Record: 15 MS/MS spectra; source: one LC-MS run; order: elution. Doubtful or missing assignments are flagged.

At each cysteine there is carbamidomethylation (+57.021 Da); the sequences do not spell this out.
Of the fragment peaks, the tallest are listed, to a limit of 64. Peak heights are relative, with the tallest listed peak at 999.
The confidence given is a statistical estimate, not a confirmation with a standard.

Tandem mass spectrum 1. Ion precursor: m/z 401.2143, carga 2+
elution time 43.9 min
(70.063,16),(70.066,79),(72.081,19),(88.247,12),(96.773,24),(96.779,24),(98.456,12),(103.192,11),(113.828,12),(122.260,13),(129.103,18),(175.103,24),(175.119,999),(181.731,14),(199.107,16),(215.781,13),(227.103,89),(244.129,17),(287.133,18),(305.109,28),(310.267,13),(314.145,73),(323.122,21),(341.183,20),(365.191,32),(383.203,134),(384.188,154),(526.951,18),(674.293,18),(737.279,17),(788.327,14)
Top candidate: no peptide assigned

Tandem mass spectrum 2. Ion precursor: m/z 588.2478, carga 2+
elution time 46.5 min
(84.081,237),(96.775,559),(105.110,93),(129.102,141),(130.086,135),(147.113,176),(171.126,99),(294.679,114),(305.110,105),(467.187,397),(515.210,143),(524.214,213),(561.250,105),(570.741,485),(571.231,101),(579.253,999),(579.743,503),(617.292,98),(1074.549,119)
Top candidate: no peptide assigned

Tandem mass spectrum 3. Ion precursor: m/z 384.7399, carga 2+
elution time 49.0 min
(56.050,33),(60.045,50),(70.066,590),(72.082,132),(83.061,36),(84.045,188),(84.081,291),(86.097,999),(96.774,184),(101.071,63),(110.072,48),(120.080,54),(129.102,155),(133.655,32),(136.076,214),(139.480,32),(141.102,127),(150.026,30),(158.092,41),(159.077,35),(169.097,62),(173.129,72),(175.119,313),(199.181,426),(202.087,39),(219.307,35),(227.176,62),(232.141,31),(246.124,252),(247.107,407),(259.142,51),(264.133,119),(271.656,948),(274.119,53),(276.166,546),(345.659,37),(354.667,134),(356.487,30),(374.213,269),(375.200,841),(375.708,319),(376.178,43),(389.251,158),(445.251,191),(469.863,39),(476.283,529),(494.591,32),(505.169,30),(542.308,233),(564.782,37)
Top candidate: ILPAGAAR (prob. 55%)
Peak labels:
(56.050,33) n/a,(60.045,50) n/a,(70.066,590) immonium P,(72.082,132) n/a,(83.061,36) n/a,(84.045,188) n/a,(84.081,291) n/a,(86.097,999) immonium L/I,(96.774,184) n/a,(101.071,63) n/a,(110.072,48) n/a,(120.080,54) n/a,(129.102,155) n/a,(133.655,32) n/a,(136.076,214) n/a,(139.480,32) n/a,(141.102,127) internal PA-CO,(150.026,30) n/a,(158.092,41) y1-NH3,(159.077,35) n/a,(169.097,62) internal PA,(173.129,72) n/a,(175.119,313) y1,(199.181,426) a2,(202.087,39) n/a,(219.307,35) n/a,(227.176,62) b2,(232.141,31) n/a,(246.124,252) n/a,(247.107,407) n/a,(259.142,51) n/a,(264.133,119) n/a,(271.656,948) y6²⁺,(274.119,53) n/a,(276.166,546) n/a,(345.659,37) n/a,(354.667,134) n/a,(356.487,30) n/a,(374.213,269) y4,(375.200,841) n/a,(375.708,319) n/a,(376.178,43) n/a,(389.251,158) n/a,(445.251,191) y5,(469.863,39) n/a,(476.283,529) n/a,(494.591,32) n/a,(505.169,30) n/a,(542.308,233) y6,(564.782,37) n/a

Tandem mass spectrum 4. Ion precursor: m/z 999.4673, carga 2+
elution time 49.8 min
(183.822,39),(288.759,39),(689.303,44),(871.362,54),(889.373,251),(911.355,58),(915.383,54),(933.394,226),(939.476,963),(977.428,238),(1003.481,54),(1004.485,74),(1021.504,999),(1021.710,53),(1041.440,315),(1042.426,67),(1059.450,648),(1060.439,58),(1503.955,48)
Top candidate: no reliable match

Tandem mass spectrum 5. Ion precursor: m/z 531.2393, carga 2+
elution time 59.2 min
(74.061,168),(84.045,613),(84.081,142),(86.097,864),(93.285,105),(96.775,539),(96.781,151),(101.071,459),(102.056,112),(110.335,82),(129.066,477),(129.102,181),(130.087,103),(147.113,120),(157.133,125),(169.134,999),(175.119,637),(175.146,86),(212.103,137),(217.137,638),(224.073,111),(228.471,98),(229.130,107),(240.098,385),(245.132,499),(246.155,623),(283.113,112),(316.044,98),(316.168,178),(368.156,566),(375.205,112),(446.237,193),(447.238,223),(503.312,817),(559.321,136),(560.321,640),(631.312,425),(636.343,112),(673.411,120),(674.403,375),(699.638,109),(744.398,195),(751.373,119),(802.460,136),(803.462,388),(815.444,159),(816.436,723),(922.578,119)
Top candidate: no reliable match

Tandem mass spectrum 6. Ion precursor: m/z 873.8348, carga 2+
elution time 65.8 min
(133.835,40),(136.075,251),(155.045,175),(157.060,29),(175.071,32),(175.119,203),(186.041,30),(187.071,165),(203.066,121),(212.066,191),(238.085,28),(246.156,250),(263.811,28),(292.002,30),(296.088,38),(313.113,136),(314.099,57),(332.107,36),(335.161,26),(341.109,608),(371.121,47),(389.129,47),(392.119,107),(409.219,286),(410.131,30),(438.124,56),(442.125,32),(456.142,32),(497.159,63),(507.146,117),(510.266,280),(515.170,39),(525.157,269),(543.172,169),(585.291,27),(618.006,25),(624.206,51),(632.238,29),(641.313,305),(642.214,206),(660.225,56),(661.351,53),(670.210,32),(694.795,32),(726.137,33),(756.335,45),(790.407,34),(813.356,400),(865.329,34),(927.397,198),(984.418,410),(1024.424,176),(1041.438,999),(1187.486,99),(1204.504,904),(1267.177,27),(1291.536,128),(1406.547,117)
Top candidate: no confident match

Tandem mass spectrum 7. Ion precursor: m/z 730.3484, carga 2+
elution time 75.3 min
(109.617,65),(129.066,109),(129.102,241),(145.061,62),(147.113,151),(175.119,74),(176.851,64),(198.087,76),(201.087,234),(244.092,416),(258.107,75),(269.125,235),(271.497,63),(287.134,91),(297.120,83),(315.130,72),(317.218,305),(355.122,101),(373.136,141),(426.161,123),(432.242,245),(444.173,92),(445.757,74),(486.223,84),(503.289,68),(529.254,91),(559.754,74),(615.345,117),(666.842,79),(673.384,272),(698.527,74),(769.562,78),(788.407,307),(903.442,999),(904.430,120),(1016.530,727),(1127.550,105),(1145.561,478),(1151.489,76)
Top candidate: unidentified

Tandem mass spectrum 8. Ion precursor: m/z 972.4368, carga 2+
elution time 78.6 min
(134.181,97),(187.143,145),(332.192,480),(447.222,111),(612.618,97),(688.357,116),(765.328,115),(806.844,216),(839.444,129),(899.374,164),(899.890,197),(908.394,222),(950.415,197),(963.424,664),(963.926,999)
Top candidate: unidentified

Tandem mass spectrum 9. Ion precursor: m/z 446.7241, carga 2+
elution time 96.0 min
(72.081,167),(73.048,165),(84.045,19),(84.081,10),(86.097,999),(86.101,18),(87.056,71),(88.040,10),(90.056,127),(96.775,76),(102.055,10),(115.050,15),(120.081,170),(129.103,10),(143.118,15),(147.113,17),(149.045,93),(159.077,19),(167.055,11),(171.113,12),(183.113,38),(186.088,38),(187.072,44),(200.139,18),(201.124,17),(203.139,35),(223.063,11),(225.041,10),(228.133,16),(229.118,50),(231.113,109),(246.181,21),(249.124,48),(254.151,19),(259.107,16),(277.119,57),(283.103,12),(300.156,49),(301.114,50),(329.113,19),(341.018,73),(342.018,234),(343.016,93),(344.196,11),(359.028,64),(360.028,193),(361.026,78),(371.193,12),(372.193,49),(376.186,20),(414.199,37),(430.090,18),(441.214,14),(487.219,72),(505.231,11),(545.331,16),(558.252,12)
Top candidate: EFLDANLA (prob. 55%)
Peak labels:
(72.081,167) n/a,(73.048,165) n/a,(84.045,19) immonium E-H2O,(84.081,10) n/a,(86.097,999) immonium L/I,(86.101,18) n/a,(87.056,71) immonium N,(88.040,10) immonium D,(90.056,127) y1,(96.775,76) n/a,(102.055,10) a1,(115.050,15) n/a,(120.081,170) immonium F,(129.103,10) n/a,(143.118,15) n/a,(147.113,17) n/a,(149.045,93) n/a,(159.077,19) internal DA-CO,(167.055,11) n/a,(171.113,12) n/a,(183.113,38) n/a,(186.088,38) internal AN,(187.072,44) internal DA,(200.139,18) internal NL-CO,(201.124,17) internal LD-CO,(203.139,35) y2,(223.063,11) n/a,(225.041,10) n/a,(228.133,16) internal NL,(229.118,50) internal LD,(231.113,109) n/a,(246.181,21) n/a,(249.124,48) a2,(254.151,19) n/a,(259.107,16) b2-H2O,(277.119,57) b2,(283.103,12) n/a,(300.156,49) y3-NH3,(301.114,50) internal DAN,(329.113,19) n/a,(341.018,73) n/a,(342.018,234) n/a,(343.016,93) n/a,(344.196,11) n/a,(359.028,64) n/a,(360.028,193) n/a,(361.026,78) n/a,(371.193,12) y4-NH3,(372.193,49) b3-H2O,(376.186,20) internal FLD,(414.199,37) internal LDAN,(430.090,18) n/a,(441.214,14) n/a,(487.219,72) b4-H2O,(505.231,11) b4,(545.331,16) n/a,(558.252,12) b5-H2O

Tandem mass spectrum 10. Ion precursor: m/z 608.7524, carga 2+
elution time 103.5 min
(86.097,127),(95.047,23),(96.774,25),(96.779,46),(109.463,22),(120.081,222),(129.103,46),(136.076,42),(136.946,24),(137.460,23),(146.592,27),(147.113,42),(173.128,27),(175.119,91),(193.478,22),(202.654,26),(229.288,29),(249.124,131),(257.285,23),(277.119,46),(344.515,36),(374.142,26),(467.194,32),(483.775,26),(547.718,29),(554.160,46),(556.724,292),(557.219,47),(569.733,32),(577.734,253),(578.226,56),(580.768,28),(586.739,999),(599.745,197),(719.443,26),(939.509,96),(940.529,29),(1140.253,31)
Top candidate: none found

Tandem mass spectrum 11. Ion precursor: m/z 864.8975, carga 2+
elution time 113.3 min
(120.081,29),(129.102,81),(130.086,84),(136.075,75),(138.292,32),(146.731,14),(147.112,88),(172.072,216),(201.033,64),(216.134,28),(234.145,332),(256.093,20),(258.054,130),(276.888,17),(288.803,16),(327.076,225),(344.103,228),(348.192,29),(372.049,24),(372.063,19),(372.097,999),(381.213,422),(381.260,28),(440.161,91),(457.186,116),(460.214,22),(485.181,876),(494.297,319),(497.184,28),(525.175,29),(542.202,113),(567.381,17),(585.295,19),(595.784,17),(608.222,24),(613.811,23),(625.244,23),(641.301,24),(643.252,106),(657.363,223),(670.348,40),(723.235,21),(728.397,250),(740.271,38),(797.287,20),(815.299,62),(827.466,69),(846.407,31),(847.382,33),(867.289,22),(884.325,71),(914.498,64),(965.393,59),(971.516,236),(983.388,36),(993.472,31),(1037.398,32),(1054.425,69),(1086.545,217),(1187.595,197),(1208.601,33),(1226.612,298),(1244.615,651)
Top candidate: not identified

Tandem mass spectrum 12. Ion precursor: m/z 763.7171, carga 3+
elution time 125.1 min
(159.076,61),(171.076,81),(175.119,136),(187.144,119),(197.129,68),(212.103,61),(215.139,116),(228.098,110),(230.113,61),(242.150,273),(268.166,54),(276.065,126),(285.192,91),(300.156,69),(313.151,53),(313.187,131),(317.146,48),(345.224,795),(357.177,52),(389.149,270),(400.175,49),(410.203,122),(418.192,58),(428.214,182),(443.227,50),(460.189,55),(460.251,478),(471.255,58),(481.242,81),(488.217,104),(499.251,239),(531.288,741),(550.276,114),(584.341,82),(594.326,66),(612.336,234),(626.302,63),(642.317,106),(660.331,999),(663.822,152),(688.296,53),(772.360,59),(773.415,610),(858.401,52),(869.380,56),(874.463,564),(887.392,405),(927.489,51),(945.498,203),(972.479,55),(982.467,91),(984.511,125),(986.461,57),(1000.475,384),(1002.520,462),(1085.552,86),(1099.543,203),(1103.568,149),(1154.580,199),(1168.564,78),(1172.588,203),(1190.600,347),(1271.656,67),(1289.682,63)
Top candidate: unassigned

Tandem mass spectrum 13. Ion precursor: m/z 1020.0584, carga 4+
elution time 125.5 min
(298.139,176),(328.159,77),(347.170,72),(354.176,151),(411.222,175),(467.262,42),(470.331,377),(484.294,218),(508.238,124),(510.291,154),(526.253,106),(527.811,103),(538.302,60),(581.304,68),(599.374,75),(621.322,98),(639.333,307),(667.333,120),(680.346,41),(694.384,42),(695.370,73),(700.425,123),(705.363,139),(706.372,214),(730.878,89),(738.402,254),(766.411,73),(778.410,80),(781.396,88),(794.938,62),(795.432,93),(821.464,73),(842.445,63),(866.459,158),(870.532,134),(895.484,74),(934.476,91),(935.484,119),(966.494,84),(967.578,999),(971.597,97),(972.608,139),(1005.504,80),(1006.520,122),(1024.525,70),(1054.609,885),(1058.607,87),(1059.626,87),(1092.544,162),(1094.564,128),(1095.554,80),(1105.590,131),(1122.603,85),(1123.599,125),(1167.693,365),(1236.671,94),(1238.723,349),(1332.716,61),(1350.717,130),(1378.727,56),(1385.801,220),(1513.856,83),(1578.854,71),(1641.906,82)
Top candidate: no peptide assigned

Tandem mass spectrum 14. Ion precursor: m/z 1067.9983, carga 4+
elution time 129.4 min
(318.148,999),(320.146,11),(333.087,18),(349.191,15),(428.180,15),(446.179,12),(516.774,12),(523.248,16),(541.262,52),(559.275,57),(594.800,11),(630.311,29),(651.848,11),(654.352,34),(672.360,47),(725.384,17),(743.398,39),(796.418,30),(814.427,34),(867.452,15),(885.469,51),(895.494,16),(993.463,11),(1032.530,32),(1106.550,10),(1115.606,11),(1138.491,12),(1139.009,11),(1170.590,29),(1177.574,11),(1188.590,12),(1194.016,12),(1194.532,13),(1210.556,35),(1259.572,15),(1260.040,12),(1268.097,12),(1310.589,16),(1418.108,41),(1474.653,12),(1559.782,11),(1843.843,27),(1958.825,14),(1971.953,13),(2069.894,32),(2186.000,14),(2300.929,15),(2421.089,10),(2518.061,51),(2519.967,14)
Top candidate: not identified

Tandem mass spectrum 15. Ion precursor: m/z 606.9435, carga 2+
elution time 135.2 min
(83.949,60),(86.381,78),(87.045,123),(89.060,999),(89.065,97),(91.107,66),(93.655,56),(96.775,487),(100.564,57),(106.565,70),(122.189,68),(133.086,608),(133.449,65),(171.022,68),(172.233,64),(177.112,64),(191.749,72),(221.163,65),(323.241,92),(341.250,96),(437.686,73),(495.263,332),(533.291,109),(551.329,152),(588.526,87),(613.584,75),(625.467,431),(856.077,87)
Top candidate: not identified

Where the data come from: The study's record names Escherichia coli and Bacillus subtilis subsp. subtilis 6051-HGW. Benchmark for protein-based stable isotope probing: Escherichia coli and Bacillus subtilis pure cultures were grown to saturation labeling with glucose in which 0 to 10% was replaced by single-carbon labeled 13C2 glucose (eight levels, triplicate cultures). Proteomes were measured to test algorithms estimating 13C content of peptides. Cell pellets lysed in SDS/DTT buffer at 95 °C, FASP tryptic digestion; 400-800 ng peptides on C18 precolumn and 50 cm PepMap C18 column, 140 min gradient, Q Exactive Plus, MS1 resolution 70,000, data-dependent MS/MS. Peptides were generated by digestion with trypsin. Fragmentation by HCD; spectra measured on Q Exactive Plus.